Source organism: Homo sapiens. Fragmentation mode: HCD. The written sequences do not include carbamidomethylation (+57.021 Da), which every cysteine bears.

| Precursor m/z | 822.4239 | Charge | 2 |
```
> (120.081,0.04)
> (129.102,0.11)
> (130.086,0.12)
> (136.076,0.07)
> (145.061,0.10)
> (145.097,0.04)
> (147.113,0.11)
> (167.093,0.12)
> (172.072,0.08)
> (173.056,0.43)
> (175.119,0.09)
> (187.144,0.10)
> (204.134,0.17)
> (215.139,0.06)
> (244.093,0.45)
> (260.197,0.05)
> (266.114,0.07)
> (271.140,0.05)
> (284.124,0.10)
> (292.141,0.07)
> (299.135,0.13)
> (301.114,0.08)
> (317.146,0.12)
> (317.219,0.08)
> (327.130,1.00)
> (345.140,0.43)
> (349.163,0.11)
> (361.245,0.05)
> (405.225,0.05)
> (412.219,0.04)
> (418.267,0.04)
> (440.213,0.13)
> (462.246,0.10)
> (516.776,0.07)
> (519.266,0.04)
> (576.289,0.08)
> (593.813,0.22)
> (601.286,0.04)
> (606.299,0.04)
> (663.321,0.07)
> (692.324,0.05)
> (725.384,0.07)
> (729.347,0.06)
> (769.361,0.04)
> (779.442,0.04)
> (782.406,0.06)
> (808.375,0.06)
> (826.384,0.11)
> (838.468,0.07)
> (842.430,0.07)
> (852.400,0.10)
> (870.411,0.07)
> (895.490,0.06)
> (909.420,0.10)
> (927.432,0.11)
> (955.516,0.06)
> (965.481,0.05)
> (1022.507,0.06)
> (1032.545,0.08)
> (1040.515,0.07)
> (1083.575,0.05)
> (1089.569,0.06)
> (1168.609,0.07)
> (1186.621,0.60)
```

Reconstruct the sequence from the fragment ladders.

Precursor: m/z 822.4239; charge: 2+; neutral mass: 1642.833 Da.

The y ladder begins at 19.018 (water plus a proton) and is read from the C-terminus:
y2 204.134: +185.116 = possibly G + K
y3 317.219: +113.085 = L/I
y4 418.267: +101.048 = T
y(n) 782.406: +364.139 = residues not identified by this step
y(n) 895.490: +113.084 = L/I
y(n) 1032.545: +137.055 = H
y(n) 1089.569: +57.024 = G
y(n) 1186.621: +97.052 = P
Intact peptide (MH+) less the final y ion: 457.22 = residues not identified by this step

From a start of one proton (1.007), the b ions read from the N-terminal end:
b(n) 173.056: +172.049 = possibly D + G
b(n) 244.093: +71.037 = A
b(n) 345.140: +101.047 = T

b 345.140 plus y 1186.621 differs from the neutral mass plus two protons by 113.09 = L/I

Result: <172.049>ATLPGHL<364.139>TL<185.116>, incomplete where a mass is shown. Read L as L or I.

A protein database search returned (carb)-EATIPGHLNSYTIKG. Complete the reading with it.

172.049 = (carb)-E (calculated 172.048)
364.139 = NSY (calculated 364.138)
185.116 = KG (calculated 185.116)
Total: 1642.831 Da calculated, 1642.833 Da from the precursor.

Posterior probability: 99%
Peak annotations:
y2: 204.134
y3: 317.219
y4: 418.267
y7: 782.406
y8: 895.490
y9: 1032.545
y9^2: 516.776
y10: 1089.569
y11: 1186.621
y11^2: 593.813
b1: 173.056
b2: 244.093
b3: 345.140
y11-H2O: 1168.609
b3-H2O: 327.130
b4-H2O: 440.213
a1: 145.061
a3: 317.146
internal-TI-CO: 187.144
internal-TI: 215.139
internal-PGH: 292.141
internal-IPGH: 405.225
internal-PGHLN: 519.266
internal-PGHLNS: 606.299
imm Y: 136.076